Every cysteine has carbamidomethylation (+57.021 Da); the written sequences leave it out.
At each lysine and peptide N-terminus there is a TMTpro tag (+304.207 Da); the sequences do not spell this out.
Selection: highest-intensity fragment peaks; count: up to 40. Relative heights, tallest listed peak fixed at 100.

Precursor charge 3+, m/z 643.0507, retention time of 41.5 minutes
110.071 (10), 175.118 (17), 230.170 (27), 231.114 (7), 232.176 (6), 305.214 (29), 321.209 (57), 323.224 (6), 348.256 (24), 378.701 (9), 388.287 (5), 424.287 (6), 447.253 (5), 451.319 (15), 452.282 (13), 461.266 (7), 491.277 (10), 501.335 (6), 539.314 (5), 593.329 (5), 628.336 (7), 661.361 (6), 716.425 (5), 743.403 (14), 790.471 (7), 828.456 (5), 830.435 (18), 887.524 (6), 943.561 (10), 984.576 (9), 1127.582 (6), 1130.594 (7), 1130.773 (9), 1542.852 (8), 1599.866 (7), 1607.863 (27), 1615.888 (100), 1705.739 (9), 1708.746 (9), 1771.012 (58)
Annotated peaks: 305.214 -> cleaved tag, 451.319 -> y_1, 501.335 -> b_2, 716.425 -> b_4, 790.471 -> y_4, 887.524 -> y_5, 943.561 -> b_6, 984.576 -> y_6
What it could be:
- PVSQARPPPNQK 90%
Modifications: only the fixed ones; Molecular formula: C73[13C]14H145N21[15N]4O23; Mass error: +0.3 ppm; Matched intensity: 15%; Order taken from the database: P1-V2, S3-Q4, A5-R6, P9-Q11

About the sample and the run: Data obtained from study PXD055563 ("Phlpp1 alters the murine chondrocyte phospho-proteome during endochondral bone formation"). Species sampled: Mus musculus. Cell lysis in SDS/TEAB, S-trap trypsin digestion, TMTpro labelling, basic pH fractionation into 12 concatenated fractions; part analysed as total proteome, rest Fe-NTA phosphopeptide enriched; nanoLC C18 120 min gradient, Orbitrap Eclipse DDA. The sample: material: chondrocytes; extract: total protein (unenriched); fraction: 10. Proteolytic enzyme: trypsin.